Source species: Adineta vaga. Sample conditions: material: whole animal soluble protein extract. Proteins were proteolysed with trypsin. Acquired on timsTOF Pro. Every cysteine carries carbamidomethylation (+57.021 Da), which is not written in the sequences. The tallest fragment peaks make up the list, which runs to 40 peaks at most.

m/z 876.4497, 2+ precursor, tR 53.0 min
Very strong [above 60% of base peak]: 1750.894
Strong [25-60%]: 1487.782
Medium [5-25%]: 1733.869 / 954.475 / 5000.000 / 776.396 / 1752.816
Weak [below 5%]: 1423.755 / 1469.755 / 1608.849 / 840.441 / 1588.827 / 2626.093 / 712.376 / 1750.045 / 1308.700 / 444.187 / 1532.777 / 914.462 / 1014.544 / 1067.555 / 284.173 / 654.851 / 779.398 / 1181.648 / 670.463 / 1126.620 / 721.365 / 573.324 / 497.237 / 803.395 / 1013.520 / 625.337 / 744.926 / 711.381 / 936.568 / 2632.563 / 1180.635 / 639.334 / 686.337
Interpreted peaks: 444.187 [b_4]; 625.337 [y_5]; 654.851 [y_11²⁺]; 712.376 [y_6]; 803.395 [y_13-H2O²⁺]; 840.441 [y_7]; 954.475 [y_8]; 1067.555 [y_9]; 1180.635 [y_10]; 1181.648 [y_10 M+1]; 1308.700 [y_11]
Possible identities: {"AGEWQILNQSVHDVR": "90%"}
Modifications: none
Error: +5.6 ppm
Bond coverage: 7 of 14
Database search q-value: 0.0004
Measured neutral mass: 1750.885 Da
Residues the ladder does not order: A1-W4, V11-R15